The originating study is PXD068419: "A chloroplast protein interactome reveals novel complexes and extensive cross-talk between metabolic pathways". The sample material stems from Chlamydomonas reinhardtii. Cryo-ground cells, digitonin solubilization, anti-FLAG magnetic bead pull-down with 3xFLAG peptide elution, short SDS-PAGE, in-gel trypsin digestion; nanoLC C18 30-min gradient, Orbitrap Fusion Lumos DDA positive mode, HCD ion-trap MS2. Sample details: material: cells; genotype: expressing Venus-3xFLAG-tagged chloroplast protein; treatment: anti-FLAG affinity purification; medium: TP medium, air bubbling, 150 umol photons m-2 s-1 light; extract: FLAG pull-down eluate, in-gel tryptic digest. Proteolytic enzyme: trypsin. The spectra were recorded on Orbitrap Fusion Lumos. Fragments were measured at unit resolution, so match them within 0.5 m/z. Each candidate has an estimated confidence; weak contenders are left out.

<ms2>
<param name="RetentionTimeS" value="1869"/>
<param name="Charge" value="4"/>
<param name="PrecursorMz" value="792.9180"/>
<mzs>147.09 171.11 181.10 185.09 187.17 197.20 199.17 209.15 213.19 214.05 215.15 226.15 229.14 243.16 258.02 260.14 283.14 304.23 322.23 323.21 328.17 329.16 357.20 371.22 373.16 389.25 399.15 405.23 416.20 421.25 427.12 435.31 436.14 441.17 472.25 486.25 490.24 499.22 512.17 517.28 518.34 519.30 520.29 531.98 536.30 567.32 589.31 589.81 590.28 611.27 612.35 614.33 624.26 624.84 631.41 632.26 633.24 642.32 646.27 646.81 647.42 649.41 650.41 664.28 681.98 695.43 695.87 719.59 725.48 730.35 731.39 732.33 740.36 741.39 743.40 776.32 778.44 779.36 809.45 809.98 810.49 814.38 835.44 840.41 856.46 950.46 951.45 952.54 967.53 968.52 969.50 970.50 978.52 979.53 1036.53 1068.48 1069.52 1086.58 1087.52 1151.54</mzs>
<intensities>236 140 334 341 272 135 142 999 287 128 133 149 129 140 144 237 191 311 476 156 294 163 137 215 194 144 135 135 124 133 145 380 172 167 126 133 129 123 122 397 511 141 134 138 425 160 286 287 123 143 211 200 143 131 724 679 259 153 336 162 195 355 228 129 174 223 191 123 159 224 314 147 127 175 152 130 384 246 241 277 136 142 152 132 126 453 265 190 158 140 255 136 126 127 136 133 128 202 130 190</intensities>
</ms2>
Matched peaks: {"147.09": "y1", "181.10": "a2", "209.15": "b2", "243.16": "y2-17", "260.14": "y2", "304.23": "b3-18", "322.23": "b3", "371.22": "y3-18", "389.25": "y3", "435.31": "b4", "517.28": "y5", "518.34": "b5-18", "519.30": "b5-18 M+1", "536.30": "b5", "589.31": "b11^2", "614.33": "y6-18", "631.41": "b6-18", "646.27": "b12^2", "649.41": "b6", "695.43": "b13^2", "731.39": "y7", "732.33": "y7 M+1", "776.32": "y15^2", "778.44": "b7", "779.36": "b7 M+1", "809.45": "b15^2", "835.44": "b8", "950.46": "b9", "951.45": "b9 M+1", "979.53": "y9", "1036.53": "y10"}
Candidate peptides:
1. HAILTIEGDKVLVIDVNSTNGTM[Oxidation]VN[Deamidated]GAEIK, 95%
Elemental formula: C136H230N36O48S
Precursor mass error: +1.4 ppm
Explained intensity: 45%
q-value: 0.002
Taxon: Chlamydomonas reinhardtii
Order not shown by the fragments: H1-A2, K10-V11, I14-D15, V16-N20, T22-M23, V24-N25, G26-A27